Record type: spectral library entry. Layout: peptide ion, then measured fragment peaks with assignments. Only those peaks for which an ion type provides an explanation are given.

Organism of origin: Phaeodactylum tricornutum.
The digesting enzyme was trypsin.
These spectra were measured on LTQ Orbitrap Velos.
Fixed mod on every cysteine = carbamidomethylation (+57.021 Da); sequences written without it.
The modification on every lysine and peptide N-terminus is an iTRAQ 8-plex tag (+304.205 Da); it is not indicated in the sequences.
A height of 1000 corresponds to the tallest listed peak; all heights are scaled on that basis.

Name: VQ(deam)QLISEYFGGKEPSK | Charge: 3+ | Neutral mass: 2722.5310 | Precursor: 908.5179
Ion m/z|Height|Ion
136.076|237|immonium Y
305.209|488|tag ion
404.278|836|b1
451.316|481|y1
533.322|382|b2
598.868|108|y5++
627.388|108|y6++
635.400|1000|y3
655.895|350|y7++
661.379|485|b3
729.437|165|y8++
764.437|252|y4
774.461|592|b4
810.960|134|y9++
887.551|421|b5
902.508|212|prec-H2O+++
918.997|300|y11++
974.582|122|b6
975.532|289|y12++
980.545|201|b12++
1032.081|165|y13++
1045.071|492|b13++
1085.617|140|b7-H2O
1096.111|149|y14++
1103.625|260|b7
1160.630|415|y15++
1266.682|209|b8
1310.791|134|y7
END
Assignment confidence: 98%

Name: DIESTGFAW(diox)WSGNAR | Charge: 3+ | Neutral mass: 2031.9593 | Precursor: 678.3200
Ion m/z|Height|Ion
159.091|391|immonium W
175.119|97|y1
246.154|52|y2
290.115|86|int AW(diox)
345.670|78|y6++
360.197|94|y3
417.220|419|y4
420.234|153|b1
454.704|87|y7++
490.221|50|y8++
504.252|1000|y5
533.322|198|b2
563.759|85|y9++
592.268|67|y10++
662.362|396|b3
672.317|100|prec-H2O+++
690.331|882|y6
731.384|102|b4-H2O
749.397|192|b4
832.448|68|b5-H2O
850.442|207|b5
889.452|71|b6-H2O
890.376|53|y7-H2O
891.376|109|y7-NH3
907.462|994|b6
908.394|551|y7
979.439|857|y8
1054.531|382|b7
1125.567|252|b8
1126.498|178|y9
1183.527|235|y10
1343.634|298|b9
END
Assignment confidence: 90%

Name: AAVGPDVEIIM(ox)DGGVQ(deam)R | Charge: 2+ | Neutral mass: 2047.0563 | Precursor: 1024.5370
Ion m/z|Height|Ion
112.087|46|immonium R-NH3
157.097|65|int VG
158.092|33|y1-NH3
175.119|334|y1
213.087|34|int PD
270.108|72|int GPD
287.134|62|y2-NH3
305.209|127|tag ion
312.157|36|int PDV
348.252|82|a1
369.176|46|int VGPD
376.247|850|b1
419.288|165|a2
441.199|62|int PDVE
447.284|765|b2
460.253|37|y4
517.272|1000|y5
518.357|121|a3
546.351|271|b3
603.373|147|b4
615.273|42|y6-NH3
632.298|83|y6
715.337|72|y7-CH4SO
815.452|99|b6
828.424|72|y8-CH4SO
914.528|35|b7
941.503|103|y9-CH4SO
1043.564|114|b8
1070.549|63|y10-CH4SO
1156.650|53|b9
1169.619|244|y11-CH4SO
1381.689|149|y13-CH4SO
1438.716|353|y14-CH4SO
1502.714|33|y14
1537.785|136|y15-CH4SO
1608.827|140|y16-CH4SO
END
Assignment confidence: 99%

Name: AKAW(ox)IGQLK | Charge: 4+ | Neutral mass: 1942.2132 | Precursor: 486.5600
Ion m/z|Height|Ion
101.071|61|immonium Q
186.088|90|int GQ
282.704|107|y2++
305.209|245|tag ion
376.248|148|b1
404.777|381|b2++
440.296|823|b3++
451.317|1000|y1
482.059|60|prec-H2O++++
532.332|64|b4-H2O++
541.332|903|b4++
564.400|467|y2
597.875|270|b5++
626.386|439|b6++
690.413|612|b7++
692.463|69|y3
732.457|84|y4-NH3
749.478|115|y4
END
Assignment confidence: 90%